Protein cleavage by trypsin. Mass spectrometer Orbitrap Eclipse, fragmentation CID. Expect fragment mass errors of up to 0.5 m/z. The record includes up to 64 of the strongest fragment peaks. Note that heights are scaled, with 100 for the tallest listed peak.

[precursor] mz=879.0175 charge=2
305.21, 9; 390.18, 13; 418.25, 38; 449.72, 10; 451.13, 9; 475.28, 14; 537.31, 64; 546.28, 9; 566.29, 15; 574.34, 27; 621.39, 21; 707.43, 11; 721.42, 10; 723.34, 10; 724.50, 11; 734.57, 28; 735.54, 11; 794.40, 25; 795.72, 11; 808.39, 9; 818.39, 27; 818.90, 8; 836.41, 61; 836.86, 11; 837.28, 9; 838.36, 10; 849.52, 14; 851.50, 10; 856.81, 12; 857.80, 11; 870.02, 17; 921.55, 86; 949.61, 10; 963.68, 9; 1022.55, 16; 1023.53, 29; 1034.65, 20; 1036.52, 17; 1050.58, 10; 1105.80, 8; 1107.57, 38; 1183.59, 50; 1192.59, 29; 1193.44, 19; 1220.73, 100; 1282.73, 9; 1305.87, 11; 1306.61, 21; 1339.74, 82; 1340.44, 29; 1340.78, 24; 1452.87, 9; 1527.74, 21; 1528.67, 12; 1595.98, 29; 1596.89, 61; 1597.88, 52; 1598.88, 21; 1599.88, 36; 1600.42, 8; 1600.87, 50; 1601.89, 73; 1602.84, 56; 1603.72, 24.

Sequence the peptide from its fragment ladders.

The precursor at m/z 879.0175 with charge 2+ has a neutral mass of 1756.020 Da.

Stepping through the y ions from the C-terminus, beginning from water plus a proton (19.018):
y 537.31: +518.29 = a gap of unknown composition
y 707.43: +170.12 = a gap consistent with A + V, or G + L/I
y 808.39: +100.96 = T
y 921.55: +113.16 = L/I
y 1036.52: +114.97 = D
y 1183.59: +147.07 = F
y 1282.73: +99.14 = V
y 1339.74: +57.01 = G
Taking the last y ion from MH+ leaves 417.29 = L/I with the terminal +304.21

Starting from a proton (1.007), the b series reads from the N-terminus:
b1 418.25: +417.24 = L/I with the terminal +304.21
b2 475.28: +57.03 = G
b3 574.34: +99.06 = V
b4 721.42: +147.08 = F
b5 836.41: +114.99 = D
b6 949.61: +113.20 = L/I
b7 1050.58: +100.97 = T
b8 1107.57: +56.99 = G
b9 1220.73: +113.16 = L/I
Beyond the last b ion, up to the whole peptide (MH+, less water): 518.29 = a gap of unknown composition

Sequence with mass gaps: [TMTpro]-LGVFDLTGL[gap 518.29]. L = Leu or Ile.

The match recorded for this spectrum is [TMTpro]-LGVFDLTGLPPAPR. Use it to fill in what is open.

- PPAPR: calculated 518.297, observed 518.29
Total: 1756.021 Da calculated, 1756.020 Da from the precursor.

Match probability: 99%
Explained peaks: 1220.73 is b9+; 921.55 is y9+; 1339.74 is y13+; 537.31 is y5+; 836.41 is b5+; 1183.59 is y11+; 1107.57 is b8+; 418.25 is b1+; 818.39 is b5-H2O+; 574.34 is b3+; 870.02 is precursor-H2O++; 1036.52 is y10+; 1022.55 is a7+; 475.28 is b2+; 390.18 is a1+; 707.43 is y7+; 721.42 is b4+; 1050.58 is b7+; 949.61 is b6+; 808.39 is y8+; 1282.73 is y12+; 546.28 is a3+